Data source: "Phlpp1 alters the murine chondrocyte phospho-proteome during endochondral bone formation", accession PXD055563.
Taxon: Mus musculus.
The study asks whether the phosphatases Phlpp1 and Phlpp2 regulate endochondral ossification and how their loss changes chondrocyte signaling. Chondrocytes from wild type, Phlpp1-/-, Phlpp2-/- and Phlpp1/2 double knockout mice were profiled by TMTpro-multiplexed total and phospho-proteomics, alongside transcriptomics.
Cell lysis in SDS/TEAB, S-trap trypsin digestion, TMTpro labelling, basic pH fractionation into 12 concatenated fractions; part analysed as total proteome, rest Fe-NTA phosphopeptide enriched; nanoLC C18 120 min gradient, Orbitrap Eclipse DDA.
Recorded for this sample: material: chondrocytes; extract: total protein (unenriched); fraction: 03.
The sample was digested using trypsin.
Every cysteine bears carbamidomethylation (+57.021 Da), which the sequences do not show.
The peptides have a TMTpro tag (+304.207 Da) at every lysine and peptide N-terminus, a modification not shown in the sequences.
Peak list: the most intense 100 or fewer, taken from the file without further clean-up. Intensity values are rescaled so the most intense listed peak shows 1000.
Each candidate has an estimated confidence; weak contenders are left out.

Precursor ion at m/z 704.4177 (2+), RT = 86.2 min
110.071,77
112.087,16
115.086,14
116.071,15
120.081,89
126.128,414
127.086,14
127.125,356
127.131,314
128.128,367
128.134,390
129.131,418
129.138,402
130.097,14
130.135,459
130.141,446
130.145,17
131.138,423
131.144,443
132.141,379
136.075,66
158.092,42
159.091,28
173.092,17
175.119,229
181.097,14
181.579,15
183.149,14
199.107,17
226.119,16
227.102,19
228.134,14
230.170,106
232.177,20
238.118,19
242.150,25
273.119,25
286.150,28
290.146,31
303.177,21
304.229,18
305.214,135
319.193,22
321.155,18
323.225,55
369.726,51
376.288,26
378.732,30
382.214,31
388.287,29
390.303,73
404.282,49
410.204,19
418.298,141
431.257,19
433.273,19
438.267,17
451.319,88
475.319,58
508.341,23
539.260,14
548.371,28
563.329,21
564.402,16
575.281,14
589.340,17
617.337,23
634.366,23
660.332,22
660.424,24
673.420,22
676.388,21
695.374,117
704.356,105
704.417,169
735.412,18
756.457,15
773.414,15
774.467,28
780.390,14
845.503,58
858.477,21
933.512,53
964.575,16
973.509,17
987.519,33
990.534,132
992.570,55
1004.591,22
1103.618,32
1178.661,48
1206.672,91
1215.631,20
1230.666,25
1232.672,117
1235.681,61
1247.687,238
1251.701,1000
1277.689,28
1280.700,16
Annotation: y1 +R at 175.119 | y2 +Q at 303.177 | y4 +FL at 563.329 | y5 +A at 634.366 | y6 +T at 735.412 | y8 +PT at 933.512 | y9 +G at 990.534 | b1 +L at 418.298 | b2 +G at 475.319 | b4 +PT at 673.420 | b5 +T at 774.467 | b6 +A at 845.503 | b7 +F at 992.570 | y1-NH3 at 158.092 | y2-NH3 at 286.150 | y5-NH3 at 617.337 | y9-NH3 at 973.509 | b5-H2O at 756.457 | a1 at 390.303 | a7 at 964.575 | precursor²⁺ at 704.417 | R-NH3 immonium at 112.087 | F immonium at 120.081 | cleaved tag at 305.214 | reporter ion at 126.128 | reporter ion at 127.125 | reporter ion at 127.131 | reporter ion at 128.128 | reporter ion at 128.134 | reporter ion at 129.131 | reporter ion at 129.138 | reporter ion at 130.135 | reporter ion at 130.141 | reporter ion at 130.145 | reporter ion at 131.138 | reporter ion at 131.144 | reporter ion at 132.141
Best match: LGPTTAFLQR - very high, 99%
PTMs: only the fixed ones
Elemental formula: C58[13C]7H107N15[15N]2O17
Monoisotopic mass: 1406.8206 Da
Cleavages seen: 8 of 9
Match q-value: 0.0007
Order taken from the database: P3-T4